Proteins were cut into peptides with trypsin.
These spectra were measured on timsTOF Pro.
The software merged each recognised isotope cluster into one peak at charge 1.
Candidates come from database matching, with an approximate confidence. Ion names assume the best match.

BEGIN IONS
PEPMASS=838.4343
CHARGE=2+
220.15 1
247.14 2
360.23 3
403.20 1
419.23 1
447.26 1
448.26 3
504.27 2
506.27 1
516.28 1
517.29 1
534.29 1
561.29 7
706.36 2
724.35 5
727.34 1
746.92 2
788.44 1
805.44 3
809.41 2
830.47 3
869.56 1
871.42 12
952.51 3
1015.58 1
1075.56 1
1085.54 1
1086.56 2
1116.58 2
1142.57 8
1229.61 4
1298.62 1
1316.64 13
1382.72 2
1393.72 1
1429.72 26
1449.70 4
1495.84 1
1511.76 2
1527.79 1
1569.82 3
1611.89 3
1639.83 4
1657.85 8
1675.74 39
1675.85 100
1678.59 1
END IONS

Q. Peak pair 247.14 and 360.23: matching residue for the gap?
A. The step is 113.09; leucine or isoleucine (L/I) has residue mass 113.08 and matches it.

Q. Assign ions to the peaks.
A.
y(4): 504.27
y(5): 561.29
y(6): 724.35
y(7): 871.42
y(8): 1085.54
y(9): 1142.57
y(10): 1229.61
y(11): 1316.64
y(12): 1429.72
b(2): 247.14
b(3): 360.23
b(4): 447.26
b(5): 534.29
b(7): 805.44
b(8): 952.51
y(11)-18: 1298.62
y(12)-18(2+): 706.36
b(5)-18: 516.28
b(12)-18: 1382.72
b(13)-18: 1511.76
precursor: 1675.85
GK[hydroxyisobutyryl]F internal: 419.23

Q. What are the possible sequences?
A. FVLSSGK[hydroxyisobutyryl]FYGDLEK (0.90)

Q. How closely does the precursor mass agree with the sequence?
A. Referenced to the computed m/z of 838.4325, the error is +2.1 ppm.

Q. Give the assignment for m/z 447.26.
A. m/z 447.26 = b(4); the first 4 residues (FVLS), charge 1+.

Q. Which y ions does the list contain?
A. y4, y5, y6, y7, y8, y9, y10, y11 and y12.

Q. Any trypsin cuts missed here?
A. No site was missed.